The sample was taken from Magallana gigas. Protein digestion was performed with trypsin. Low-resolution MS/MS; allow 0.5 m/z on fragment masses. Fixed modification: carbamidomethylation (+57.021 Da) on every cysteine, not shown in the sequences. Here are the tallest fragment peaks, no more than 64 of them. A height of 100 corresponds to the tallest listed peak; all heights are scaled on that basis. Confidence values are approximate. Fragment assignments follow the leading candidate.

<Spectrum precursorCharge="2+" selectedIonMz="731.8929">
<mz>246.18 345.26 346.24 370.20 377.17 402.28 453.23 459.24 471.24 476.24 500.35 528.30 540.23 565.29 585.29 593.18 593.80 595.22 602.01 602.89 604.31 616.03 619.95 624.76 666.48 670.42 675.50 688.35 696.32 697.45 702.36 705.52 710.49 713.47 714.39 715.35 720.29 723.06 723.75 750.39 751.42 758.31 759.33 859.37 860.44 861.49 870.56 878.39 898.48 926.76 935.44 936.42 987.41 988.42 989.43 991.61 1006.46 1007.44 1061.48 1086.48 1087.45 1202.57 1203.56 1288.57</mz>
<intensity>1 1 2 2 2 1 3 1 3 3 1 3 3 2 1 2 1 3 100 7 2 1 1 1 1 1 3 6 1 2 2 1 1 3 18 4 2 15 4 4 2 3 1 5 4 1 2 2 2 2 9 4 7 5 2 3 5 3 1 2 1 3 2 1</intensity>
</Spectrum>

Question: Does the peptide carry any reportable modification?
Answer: No, nothing to report.

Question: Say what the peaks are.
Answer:
528.30	b5
565.29	y5
602.01	y12(2+)
713.47	b7
723.06	parent-H2O(2+)
750.39	y7
751.42	y7 isotope
898.48	b9
935.44	y9
936.42	y9 isotope
1006.46	y10
1007.44	y10 isotope
1202.57	y12
1203.56	y12 isotope

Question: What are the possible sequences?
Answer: LFPVAGQGQYGGIR
Assignment confidence: almost certain, 99%

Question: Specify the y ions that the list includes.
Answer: y5, y7, y9, y10 and y12.

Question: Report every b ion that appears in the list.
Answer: b5, b7 and b9.

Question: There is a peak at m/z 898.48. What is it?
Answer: Ion b9 is the peak at m/z 898.48: the first 9 residues (LFPVAGQGQ), charge 1+.